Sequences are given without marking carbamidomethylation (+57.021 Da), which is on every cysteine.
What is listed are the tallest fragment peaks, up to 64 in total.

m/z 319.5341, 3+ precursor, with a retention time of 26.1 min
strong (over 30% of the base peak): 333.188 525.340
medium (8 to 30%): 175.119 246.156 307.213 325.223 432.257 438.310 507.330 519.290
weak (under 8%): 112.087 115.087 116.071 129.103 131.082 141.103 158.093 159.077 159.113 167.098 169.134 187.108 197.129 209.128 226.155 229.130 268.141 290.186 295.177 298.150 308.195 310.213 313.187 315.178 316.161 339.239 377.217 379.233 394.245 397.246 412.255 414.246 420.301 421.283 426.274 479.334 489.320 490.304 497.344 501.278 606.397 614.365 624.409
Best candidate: KPVLSVSAR - 99%
Modified residues: none
Calculated monoisotopic mass: 955.5815 Da
From protein: Cyclin-dependent kinase 2-interacting protein (CINP, Q9BW66)
Species: Homo sapiens
Neutral mass: 955.580 Da
Residues whose order the peaks leave open: K1-P2
Peak annotations: Imm-R-17 at 112.087 | int(SA-28) at 131.082 | y1-17 at 158.093 | int(SA) at 159.077 | int(SV-28) at 159.113 | y3(2+) at 167.098 | int(PV-28) at 169.134 | y1 at 175.119 | int(SV) at 187.108 | int(PV) at 197.129 | b2-17 at 209.128 | b2 at 226.155 | y2-17 at 229.130 | y2 at 246.156 | b3-18 at 307.213 | b3-17 at 308.195 | int(PVL) at 310.213 | y3-18 at 315.178 | y3-17 at 316.161 | b3 at 325.223 | y3 at 333.188 | int(PVLS) at 397.246 | y4-18 at 414.246 | b4-18 at 420.301 | b4-17 at 421.283 | y4 at 432.257 | b4 at 438.310 | a5 at 497.344 | y5-18 at 501.278 | b5-18 at 507.330 | y5 at 519.290 | b5 at 525.340 | b6-18 at 606.397 | y6-18 at 614.365 | b6 at 624.409

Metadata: Biological source: Homo sapiens. Enzyme used for proteolysis: trypsin. MS/MS fragmentation: HCD.